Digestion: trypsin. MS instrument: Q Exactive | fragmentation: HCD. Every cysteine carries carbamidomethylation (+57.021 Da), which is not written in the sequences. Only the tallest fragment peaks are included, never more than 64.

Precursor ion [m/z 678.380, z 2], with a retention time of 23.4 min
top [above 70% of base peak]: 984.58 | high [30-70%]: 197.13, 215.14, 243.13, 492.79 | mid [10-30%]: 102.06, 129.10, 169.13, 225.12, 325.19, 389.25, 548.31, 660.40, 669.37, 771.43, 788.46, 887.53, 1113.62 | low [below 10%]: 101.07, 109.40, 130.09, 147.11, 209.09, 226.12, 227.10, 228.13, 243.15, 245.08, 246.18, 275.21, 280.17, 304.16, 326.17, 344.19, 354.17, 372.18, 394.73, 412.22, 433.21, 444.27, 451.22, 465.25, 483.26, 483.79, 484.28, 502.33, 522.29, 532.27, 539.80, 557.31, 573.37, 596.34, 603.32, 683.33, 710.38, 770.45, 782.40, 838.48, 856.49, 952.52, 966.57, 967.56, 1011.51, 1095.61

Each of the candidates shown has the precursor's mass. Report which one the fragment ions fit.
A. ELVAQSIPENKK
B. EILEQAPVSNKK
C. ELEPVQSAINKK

C, that is, ELEPVQSAINKK.

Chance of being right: 0.99
Fragment matches: 984.58 is y9, 492.79 is y9 2+, 215.14 is a2, 197.13 is internal PV, 243.13 is b2, 788.46 is y7, 660.40 is y6, 548.31 is y10-H2O 2+, 169.13 is internal PV-CO, 225.12 is b2-H2O, 102.06 is a1, 771.43 is y7-NH3, 325.19 is internal PVQ, 887.53 is y8, 1113.62 is y10, 389.25 is y3, 669.37 is parent-H2O 2+, 129.10 is y1-H2O, 147.11 is y1, 502.33 is y4, 573.37 is y5, 967.56 is y9-NH3, 372.18 is b3, 596.34 is internal PVQSAI, 557.31 is y10 2+, 483.26 is internal PVQSA, 227.10 is internal EP, 354.17 is b3-H2O, 484.28 is y9-NH3 2+, 275.21 is y2, 1095.61 is y10-H2O, 130.09 is y1-NH3, 770.45 is y7-H2O, 326.17 is internal EPV, 966.57 is y9-H2O, 228.13 is internal VQ, 209.09 is internal EP-H2O, 451.22 is b4-H2O, 101.07 is immonium Q, 243.15 is internal NK, 444.27 is y8 2+, 483.79 is y9-H2O 2+, 394.73 is y7 2+, 412.22 is internal PVQS